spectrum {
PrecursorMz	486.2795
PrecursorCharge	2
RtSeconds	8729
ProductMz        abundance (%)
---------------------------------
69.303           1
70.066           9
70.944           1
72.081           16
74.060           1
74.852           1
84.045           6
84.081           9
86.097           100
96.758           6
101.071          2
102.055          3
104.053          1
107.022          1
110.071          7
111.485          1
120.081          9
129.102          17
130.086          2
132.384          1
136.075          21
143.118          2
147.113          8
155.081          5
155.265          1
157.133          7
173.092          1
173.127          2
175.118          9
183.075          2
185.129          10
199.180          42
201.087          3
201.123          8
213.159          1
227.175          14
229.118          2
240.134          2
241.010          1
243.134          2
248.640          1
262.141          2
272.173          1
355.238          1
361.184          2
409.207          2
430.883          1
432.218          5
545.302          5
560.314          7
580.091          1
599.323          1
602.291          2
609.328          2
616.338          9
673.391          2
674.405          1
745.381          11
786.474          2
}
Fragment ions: y1 +R at 175.118, y3 +GE at 361.184, y4 +A at 432.218, y5 +L at 545.302, y6 +A at 616.338, y7 +E at 745.381, b2 +LL at 227.175, a2 at 199.180, internal-AL-CO at 157.133, internal-EA-CO at 173.092, internal-EA-H2O at 183.075, internal-AL at 185.129, internal-EA at 201.087, internal-LE at 243.134, imm(E-H2O) at 84.045, imm(L/I) at 86.097, imm(E) at 102.055
Best hit: LLEALAGER
Match probability: 99%
Not ruled out: n/a
Precursor mass error: -0.3 ppm | Explained intensity: 58% | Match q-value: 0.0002 | Protein: Calponin-homology (CH) domain-containing protein (TRIADDRAFT_58054, B3S2K1) | Neutral mass: 970.544 Da | Order not shown by the fragments: G7-E8

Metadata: Sample species: Trichoplax sp. H2. The proteins underwent trypsin digestion. Which instrument and fragmentation? Q Exactive and HCD.